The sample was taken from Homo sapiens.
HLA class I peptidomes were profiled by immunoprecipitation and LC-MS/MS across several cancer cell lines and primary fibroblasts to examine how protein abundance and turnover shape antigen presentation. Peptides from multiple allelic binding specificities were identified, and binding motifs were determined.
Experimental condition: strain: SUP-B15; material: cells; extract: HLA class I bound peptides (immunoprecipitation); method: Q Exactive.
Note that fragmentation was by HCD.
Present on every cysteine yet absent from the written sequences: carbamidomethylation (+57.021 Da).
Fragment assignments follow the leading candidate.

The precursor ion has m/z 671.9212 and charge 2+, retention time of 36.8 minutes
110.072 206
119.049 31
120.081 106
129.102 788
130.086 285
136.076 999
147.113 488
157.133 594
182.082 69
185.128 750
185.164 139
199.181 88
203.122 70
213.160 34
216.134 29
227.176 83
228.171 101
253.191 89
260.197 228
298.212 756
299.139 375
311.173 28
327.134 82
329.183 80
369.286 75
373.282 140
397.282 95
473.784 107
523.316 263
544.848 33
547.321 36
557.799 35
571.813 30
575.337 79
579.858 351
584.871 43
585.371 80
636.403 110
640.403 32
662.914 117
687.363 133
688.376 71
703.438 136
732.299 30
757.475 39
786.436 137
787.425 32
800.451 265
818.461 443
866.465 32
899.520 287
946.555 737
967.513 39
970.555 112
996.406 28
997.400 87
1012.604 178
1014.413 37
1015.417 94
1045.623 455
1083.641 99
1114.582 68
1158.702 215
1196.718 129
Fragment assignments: [(147.113, "y1"), (260.197, "y2"), (373.282, "y3"), (575.337, "y5"), (703.438, "y6"), (818.461, "y7"), (946.555, "y8"), (473.784, "y8++"), (1045.623, "y9"), (523.316, "y9++"), (1158.702, "y10"), (579.858, "y10++"), (636.403, "y11++"), (185.128, "b2"), (298.212, "b3"), (397.282, "b4"), (640.403, "b6"), (970.555, "b9"), (1083.641, "b10"), (1196.718, "b11"), (129.102, "y1-H2O"), (130.086, "y1-NH3"), (800.451, "y7-H2O"), (157.133, "a2"), (369.286, "a4"), (662.914, "p-H2O++"), (185.164, "int. LV-CO"), (199.181, "int. LL-CO"), (213.160, "int. LV"), (216.134, "int. KS"), (227.176, "int. LL"), (228.171, "int. VK")]
ID: ALLVKDKSDLLK
ID confidence: 99%
Mods: none
Elemental formula: C61H111N15O18
Error: +3.5 ppm
Bond coverage: 10 of 11
Protein: Acidic amino acid decarboxylase GADL1 (GADL1, Q6ZQY3)
Residues: 343-354
Protein's organism: Homo sapiens
Order taken from the database: S8-D9